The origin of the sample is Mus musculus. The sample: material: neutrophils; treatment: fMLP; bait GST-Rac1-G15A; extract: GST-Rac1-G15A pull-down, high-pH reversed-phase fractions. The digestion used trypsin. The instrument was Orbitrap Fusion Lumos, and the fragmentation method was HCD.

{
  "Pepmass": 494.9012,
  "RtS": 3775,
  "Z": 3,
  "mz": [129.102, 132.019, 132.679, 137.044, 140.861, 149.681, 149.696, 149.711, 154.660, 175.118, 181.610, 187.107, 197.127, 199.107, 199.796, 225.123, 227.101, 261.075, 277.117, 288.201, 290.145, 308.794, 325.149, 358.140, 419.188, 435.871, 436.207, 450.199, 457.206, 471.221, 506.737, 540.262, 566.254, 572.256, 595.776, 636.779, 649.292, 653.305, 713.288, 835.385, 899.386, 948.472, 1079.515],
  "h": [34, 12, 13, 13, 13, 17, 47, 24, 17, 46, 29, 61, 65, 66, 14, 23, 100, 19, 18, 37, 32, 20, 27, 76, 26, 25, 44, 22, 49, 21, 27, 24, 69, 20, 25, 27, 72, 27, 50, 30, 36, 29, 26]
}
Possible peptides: {"LPEMLK(cm)M(ox)FEDR": "75%"}
Fragment assignments:
175.118	y1
290.145	y2
358.140	internal-PEM
419.188	y3
450.199	y6²⁺
457.206	y10³⁺
471.221	b4
506.737	y7²⁺
540.262	y8-CH4SO²⁺
566.254	y4
572.256	y8²⁺
636.779	y9²⁺
649.292	y5-CH4SO
713.288	y5
835.385	y6-CH4SO
899.386	y6
948.472	y7-CH4SO
1079.515	y8-CH4SO